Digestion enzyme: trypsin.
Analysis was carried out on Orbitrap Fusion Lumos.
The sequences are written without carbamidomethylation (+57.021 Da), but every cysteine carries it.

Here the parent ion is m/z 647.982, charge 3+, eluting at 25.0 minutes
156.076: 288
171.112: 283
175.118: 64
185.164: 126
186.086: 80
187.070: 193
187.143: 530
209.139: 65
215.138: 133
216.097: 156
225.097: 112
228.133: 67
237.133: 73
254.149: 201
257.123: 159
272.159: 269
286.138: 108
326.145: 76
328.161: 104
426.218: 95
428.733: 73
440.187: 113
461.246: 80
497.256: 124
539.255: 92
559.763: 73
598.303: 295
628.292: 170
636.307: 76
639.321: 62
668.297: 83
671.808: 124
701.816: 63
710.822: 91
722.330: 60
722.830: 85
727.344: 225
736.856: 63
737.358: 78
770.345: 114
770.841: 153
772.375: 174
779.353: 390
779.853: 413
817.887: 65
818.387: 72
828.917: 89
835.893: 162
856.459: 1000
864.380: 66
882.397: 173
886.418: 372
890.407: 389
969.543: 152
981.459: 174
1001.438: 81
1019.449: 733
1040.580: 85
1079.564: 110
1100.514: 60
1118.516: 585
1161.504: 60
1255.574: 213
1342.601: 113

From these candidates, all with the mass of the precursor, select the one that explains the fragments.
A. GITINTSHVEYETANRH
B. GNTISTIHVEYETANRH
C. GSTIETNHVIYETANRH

A: GITINTSHVEYETANRH. Matched b and y fragment ions: 19 for A, 11 for B and 6 for C.

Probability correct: 0.99
Ion assignments: [(156.076, "y1"), (426.218, "y3"), (497.256, "y4"), (598.303, "y5"), (727.344, "y6"), (890.407, "y7"), (1019.449, "y8"), (1118.516, "y9"), (559.763, "y9^2"), (1255.574, "y10"), (628.292, "y10^2"), (1342.601, "y11"), (671.808, "y11^2"), (722.330, "y12^2"), (779.353, "y13^2"), (835.893, "y14^2"), (886.418, "y15^2"), (171.112, "b2"), (272.159, "b3"), (1001.438, "y8-18"), (1100.514, "y9-18"), (770.345, "y13-18^2"), (770.841, "y13-17^2"), (254.149, "b3-18"), (186.086, "int(AN)"), (187.143, "int(IT-28)"), (209.139, "int(HV-28)"), (215.138, "int(IT)"), (216.097, "int(NT)"), (225.097, "int(SH)"), (228.133, "int(IN)"), (237.133, "int(HV)"), (326.145, "int(TSH)"), (440.187, "int(NTSH)"), (722.830, "y12^2 isotope"), (779.853, "y13^2 isotope")]